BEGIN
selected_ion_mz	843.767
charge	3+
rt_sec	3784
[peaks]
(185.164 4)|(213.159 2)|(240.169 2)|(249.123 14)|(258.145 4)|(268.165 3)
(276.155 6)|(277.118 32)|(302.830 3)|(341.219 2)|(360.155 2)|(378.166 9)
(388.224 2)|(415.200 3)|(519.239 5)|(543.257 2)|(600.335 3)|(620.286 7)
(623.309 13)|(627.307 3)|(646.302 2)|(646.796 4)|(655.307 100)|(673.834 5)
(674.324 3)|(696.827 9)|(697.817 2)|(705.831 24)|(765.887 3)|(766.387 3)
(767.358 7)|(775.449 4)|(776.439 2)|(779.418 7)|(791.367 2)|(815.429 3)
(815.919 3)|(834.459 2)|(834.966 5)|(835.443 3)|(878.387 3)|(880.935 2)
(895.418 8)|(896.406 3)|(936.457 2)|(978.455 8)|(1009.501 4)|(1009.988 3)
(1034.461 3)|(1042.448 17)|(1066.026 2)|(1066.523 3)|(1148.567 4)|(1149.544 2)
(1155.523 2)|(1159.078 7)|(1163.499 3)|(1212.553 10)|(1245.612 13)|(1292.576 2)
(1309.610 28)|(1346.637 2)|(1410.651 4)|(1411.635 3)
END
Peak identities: [(775.449, "y6"), (388.224, "y6 2+"), (600.335, "y10 2+"), (765.887, "y13 2+"), (815.429, "y14 2+"), (880.935, "y15 2+"), (1009.501, "y17 2+"), (1066.026, "y18 2+"), (1159.078, "y20 2+"), (213.159, "b2"), (936.457, "y16-NH3 2+"), (185.164, "a2"), (766.387, "y13 2+ isotope"), (1066.523, "y18 2+ isotope")]
Top candidate: IVGELEQMVSEDVPLDHRVHAR
Certainty: 90%
Bond coverage: 8 of 21
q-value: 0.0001
From protein: Vigilin (Hdlbp, Q8VDJ3)
Protein positions: 1120-1141
Species: Mus musculus
Stretches of unproven order: I1-V2, G3-E4, E6-Q7, S10-D12, V13-D16, H17-R22
Apparently also in the isolation window: FETPGIM[Oxidation]QFTNEEK (2+, m/z 843.89): y2 276.155, b2 277.118, b3 378.166, y4 519.239, y5 620.286, y6 767.358, y7 895.418, y8 1042.448, y10 1212.553, y11 1309.610, y12 1410.651

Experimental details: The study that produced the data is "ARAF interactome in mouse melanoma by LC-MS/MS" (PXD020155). Biological source: Mus musculus. Recorded for this sample: strain: NRAS-mutated mouse melanoma cells; material: cultured melanoma cells; medium: HAM F-12 with 10% fetal bovine serum; extract: anti-ARAF immunoprecipitation, on-bead tryptic digest. The protease here was trypsin. The spectra come from Q Exactive HF-X, and fragmentation was by HCD.